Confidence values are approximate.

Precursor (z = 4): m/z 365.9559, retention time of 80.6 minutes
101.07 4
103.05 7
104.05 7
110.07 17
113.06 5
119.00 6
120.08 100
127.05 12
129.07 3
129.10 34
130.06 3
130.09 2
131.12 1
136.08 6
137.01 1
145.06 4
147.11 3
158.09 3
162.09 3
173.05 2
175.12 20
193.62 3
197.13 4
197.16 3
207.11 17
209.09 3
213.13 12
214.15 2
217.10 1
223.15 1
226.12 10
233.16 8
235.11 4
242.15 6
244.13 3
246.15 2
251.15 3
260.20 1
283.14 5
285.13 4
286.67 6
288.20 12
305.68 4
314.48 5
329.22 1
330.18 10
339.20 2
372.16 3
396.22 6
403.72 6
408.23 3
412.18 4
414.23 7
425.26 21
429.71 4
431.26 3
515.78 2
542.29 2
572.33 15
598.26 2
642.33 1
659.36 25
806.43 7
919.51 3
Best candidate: GDKLQLFSFHLR
Posterior probability: 99%
Alternatives: nothing close
Modified residues: none
Molecular formula: C68H105N19O17
Monoisotopic mass: 1459.7936 Da
Matched intensity: 69%
Observed mass: 1459.794 Da
Order not shown by the fragments: G1-D2, K3-L4
Explained peaks: 120.08 imm. F; 659.36 y5; 425.26 y3; 175.12 y1; 110.07 imm. H; 207.11 int. FS-CO; 572.33 y4; 288.20 y2; 213.13 y3++; 330.18 y5++; 414.23 b4; 806.43 y6; 286.67 y4++; 403.72 y6++; 396.22 b4-H2O; 242.15 int. LQ; 283.14 b3-H2O; 101.07 imm. Q; 145.06 a2; 285.13 int. FH; 235.11 int. FS; 372.16 int. SFH; 251.15 int. HL; 919.51 y7; 408.23 y3-NH3; 158.09 y1-NH3; 244.13 int. DK; 173.05 b2; 542.29 b5; 515.78 y8-NH3++; 214.15 int. LQ-CO; 642.33 y5-NH3; 217.10 int. FS-H2O; 223.15 int. HL-CO

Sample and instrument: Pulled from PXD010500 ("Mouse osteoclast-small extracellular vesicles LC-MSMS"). Sample source (organism): Mus musculus. The sample: strain: RAW264.7; material: small extracellular vesicles from maturing osteoclasts; treatment: RANKL 100 ng/mL and M-CSF 10 ng/mL; medium: alpha-MEM with 10% FBS; extract: 100,000 g pellet, tryptic digest. Protein digestion was performed with trypsin. Source instrument: Q Exactive.